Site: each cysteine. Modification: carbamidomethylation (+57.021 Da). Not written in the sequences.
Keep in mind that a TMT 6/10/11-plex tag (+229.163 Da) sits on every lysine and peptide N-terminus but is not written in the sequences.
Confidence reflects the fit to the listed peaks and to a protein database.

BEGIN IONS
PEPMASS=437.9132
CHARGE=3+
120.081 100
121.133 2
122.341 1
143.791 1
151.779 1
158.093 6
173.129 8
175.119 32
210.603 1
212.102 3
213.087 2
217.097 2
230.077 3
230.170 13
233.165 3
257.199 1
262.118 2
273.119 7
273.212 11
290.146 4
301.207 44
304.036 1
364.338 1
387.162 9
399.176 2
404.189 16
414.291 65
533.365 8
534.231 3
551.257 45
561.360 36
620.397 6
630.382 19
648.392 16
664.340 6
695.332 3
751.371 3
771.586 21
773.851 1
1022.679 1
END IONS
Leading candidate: IAFSFLNDR (low, 50%) / IAFSLFNDR (low, 45%)
These differ by one swap of neighbours.
Observed mass: 1310.718 Da
Fragment assignments (best match): 120.081: immonium F, 158.093: y1-NH3, 175.119: y1, 230.077: internal-ND, 230.170: cleaved tag, 273.119: y2-NH3, 290.146: y2, 387.162: y3-NH3, 404.189: y3, 414.291: b2, 533.365: a3, 561.360: b3, 620.397: a4, 630.382: b4-H2O, 648.392: b4, 664.340: y5, 751.371: y6

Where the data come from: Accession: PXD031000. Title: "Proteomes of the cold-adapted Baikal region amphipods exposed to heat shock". Sample conditions: organism: Eulimnogammarus cyaneus; material: whole body; mixed conditions: heat shock (24.6 °C, 24 h), control 6 °C before and after exposition, pooled reference. Protein cleavage by trypsin. Instrument: Q Exactive. Where isotope peaks gave a fragment's charge, it was converted to its singly charged m/z.